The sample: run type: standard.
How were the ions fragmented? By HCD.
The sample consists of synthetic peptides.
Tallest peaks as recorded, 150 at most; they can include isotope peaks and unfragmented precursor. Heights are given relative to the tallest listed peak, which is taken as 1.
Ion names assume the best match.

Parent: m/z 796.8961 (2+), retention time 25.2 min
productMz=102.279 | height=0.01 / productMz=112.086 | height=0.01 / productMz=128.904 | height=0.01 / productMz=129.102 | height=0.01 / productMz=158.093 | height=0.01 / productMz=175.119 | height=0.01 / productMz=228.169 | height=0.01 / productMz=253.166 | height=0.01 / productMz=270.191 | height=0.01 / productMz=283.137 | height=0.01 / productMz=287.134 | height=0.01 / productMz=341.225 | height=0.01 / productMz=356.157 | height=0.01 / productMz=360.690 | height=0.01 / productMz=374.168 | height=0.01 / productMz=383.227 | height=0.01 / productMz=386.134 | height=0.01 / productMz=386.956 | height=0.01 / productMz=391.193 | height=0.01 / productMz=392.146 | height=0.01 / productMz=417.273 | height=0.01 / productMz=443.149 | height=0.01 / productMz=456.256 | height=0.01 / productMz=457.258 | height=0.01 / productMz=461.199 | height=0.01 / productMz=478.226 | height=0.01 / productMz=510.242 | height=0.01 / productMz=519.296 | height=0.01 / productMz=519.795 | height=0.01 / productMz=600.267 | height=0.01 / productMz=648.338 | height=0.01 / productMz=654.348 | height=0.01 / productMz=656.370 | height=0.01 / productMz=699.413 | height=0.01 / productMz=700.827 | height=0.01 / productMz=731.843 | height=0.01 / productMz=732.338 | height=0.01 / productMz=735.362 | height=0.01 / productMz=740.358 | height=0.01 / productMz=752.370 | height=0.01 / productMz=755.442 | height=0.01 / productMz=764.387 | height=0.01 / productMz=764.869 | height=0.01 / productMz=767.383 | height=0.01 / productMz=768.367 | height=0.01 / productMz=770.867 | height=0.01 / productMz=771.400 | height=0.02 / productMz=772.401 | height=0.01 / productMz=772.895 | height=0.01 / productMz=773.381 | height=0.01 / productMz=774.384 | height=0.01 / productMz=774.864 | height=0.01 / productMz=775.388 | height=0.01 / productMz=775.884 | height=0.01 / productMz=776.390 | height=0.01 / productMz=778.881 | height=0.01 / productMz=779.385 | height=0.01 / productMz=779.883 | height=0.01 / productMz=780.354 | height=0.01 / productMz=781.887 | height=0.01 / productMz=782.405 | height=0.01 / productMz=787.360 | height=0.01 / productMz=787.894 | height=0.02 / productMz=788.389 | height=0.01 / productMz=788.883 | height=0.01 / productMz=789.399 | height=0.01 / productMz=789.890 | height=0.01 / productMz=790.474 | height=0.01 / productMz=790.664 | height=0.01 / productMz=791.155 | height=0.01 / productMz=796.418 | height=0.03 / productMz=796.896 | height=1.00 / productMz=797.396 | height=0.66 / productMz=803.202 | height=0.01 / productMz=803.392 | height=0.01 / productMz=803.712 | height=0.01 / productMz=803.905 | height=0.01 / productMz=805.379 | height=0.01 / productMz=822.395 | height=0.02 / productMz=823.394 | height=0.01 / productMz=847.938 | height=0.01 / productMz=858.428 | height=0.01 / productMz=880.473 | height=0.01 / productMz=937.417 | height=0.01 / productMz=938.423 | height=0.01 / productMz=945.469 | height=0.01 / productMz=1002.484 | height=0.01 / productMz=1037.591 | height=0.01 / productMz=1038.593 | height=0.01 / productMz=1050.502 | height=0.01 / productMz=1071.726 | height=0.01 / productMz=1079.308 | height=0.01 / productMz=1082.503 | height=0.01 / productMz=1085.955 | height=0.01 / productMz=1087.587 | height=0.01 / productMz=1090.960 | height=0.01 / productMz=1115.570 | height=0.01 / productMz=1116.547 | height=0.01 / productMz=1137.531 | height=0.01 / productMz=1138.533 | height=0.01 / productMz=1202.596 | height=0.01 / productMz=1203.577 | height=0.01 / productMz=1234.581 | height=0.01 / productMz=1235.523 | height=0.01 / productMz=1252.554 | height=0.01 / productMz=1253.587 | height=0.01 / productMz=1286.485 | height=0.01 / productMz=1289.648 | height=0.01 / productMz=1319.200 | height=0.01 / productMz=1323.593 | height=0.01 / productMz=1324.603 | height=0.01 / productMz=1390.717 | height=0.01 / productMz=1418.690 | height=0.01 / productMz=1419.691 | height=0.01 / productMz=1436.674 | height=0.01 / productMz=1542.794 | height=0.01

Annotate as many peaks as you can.
175.12 y(1) +R | 391.19 y(3) +SE | 478.23 y(4) +S | 648.34 y(6) +GL | 735.36 y(7) +S | 822.40 y(8) +S | 937.42 y(9) +D | 1050.50 y(10) +L | 1137.53 y(11) +S | 1252.55 y(12) +D | 1323.59 y(13) +A | 740.36 y(14)^2+ +R | 270.19 b(2) +LR | 341.23 b(3) +A | 456.26 b(4) +D | 656.37 b(6) +SL | 771.40 b(7) +D | 858.43 b(8) +S | 945.47 b(9) +S | 1002.48 b(10) +G | 1115.57 b(11) +L | 1202.60 b(12) +S | 1289.65 b(13) +S | 1418.69 b(14) +E | 158.09 y(1)-NH3 | 287.13 y(2)-NH3 | 374.17 y(3)-NH3 | 461.20 y(4)-NH3 | 805.38 y(8)-NH3 | 1235.52 y(12)-NH3 | 731.84 y(14)-NH3^2+ | 253.17 b(2)-NH3 | 700.83 b(14)-H2O^2+ | 787.89 parent-H2O^2+ | 796.90 parent^2+ | 112.09 immonium R-NH3 | 457.26 b(4) iso1 | 732.34 y(14)-NH3^2+ iso1 | 772.40 b(7) iso1 | 788.39 parent-H2O^2+ iso1 | 788.88 parent-H2O^2+ iso2 | 797.40 parent^2+ iso1 | 823.39 y(8) iso1 | 938.42 y(9) iso1 | 1138.53 y(11) iso1 | 1324.60 y(13) iso1 | 1419.69 b(14) iso1

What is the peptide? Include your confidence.
LRADSLDSSGLSSER
Confidence: 99%

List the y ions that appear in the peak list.
y1, y3, y4, y6, y7, y8, y9, y10, y11, y12, y13 and y14.

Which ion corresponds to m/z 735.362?
The peak at m/z 735.362 belongs to y(7), i.e. the last 7 residues (SGLSSER), charge 1+.

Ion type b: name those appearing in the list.
b2, b3, b4, b6, b7, b8, b9, b10, b11, b12, b13 and b14.

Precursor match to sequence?
The calculated m/z is 796.8974, so the error is -1.6 ppm.